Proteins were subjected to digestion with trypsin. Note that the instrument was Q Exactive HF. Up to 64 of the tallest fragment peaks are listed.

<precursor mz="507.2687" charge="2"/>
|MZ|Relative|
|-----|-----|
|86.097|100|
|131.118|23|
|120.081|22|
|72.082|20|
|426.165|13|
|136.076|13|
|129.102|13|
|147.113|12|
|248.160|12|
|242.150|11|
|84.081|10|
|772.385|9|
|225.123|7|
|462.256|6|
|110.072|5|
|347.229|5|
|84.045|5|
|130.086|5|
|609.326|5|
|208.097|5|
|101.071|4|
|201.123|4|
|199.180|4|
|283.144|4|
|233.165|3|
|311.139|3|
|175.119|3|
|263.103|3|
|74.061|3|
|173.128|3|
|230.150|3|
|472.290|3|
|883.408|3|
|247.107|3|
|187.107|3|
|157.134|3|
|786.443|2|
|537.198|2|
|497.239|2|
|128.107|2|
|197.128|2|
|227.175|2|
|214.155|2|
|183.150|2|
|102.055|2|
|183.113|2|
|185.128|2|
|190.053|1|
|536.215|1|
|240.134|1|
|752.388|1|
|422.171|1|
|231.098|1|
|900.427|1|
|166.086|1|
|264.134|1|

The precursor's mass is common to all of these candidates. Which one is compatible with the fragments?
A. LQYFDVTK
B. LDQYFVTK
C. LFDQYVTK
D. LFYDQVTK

Selected: A, LQYFDVTK. The b and y ions that match come to 7 for A, 3 for B, 3 for C and 3 for D.

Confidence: 0.99
Fragment matches:
immonium L/I	86.097
immonium F	120.081
immonium V	72.082
YFD internal	426.165
immonium Y	136.076
y1-H2O	129.102
y1	147.113
y2	248.160
b2	242.150
immonium K-NH3	84.081
y6	772.385
b2-NH3	225.123
y4	462.256
y3	347.229
immonium Q-NH3	84.045
y1-NH3	130.086
y5	609.326
immonium Q	101.071
VT internal	201.123
YF-CO internal	283.144
YF internal	311.139
FD internal	263.103
immonium T	74.061
VT-CO internal	173.128
y2-H2O	230.150
a2	214.155
VT-H2O internal	183.113